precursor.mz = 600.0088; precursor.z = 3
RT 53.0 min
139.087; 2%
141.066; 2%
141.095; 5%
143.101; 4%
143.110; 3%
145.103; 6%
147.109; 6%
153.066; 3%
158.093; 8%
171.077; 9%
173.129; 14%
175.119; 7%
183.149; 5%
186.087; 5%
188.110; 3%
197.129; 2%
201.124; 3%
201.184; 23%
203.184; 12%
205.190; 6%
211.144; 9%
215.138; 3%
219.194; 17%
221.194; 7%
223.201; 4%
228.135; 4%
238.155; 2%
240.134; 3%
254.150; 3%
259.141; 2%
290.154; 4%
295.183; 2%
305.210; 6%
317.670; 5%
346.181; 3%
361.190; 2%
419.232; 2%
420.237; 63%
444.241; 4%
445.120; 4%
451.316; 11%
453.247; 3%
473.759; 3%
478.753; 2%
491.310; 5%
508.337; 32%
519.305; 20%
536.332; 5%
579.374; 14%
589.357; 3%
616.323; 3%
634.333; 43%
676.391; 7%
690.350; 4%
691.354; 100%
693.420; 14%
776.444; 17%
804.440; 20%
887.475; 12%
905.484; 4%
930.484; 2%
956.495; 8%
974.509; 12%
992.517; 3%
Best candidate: [iTRAQ8plex]-DVDGLTSINAGK[iTRAQ8plex]
Confidence: 99%
Also possible: none
Modifications: an iTRAQ 8-plex tag on the N-terminus and an iTRAQ 8-plex tag on K12
Molecular formula: C63[13C]14H132N20[15N]2O26
Theoretical neutral mass: 1797.0094 Da
Intensity explained: 68%
Cleavages seen: 11 of 11
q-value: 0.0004
Residues the ladder does not order: none
Marked peaks: 691.35 (b4), 420.24 (b1), 634.33 (b3), 508.34 (y2), 804.44 (b5), 519.31 (b2), 776.44 (a5), 579.37 (y3), 693.42 (y4), 173.13 (SI-28 internal), 887.48 (b6-18), 974.51 (b7-18), 451.32 (y1), 158.09 (NA-28 internal), 676.39 (y4-17), 305.21 (whole tag), 491.31 (a2), 186.09 (NA internal), 228.14 (IN internal), 905.48 (b6), 201.12 (SI internal), 992.52 (b7), 616.32 (b3-18), 215.14 (LT internal), 197.13 (LT-18 internal)

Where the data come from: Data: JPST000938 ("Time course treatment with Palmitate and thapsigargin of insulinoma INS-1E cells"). Sample origin: Rattus rattus. Conditions of this sample: material: INS-1E insulinoma cells; strain: INS-1E. Proteolysis: trypsin. How were the spectra acquired? On LTQ Orbitrap Velos, using HCD.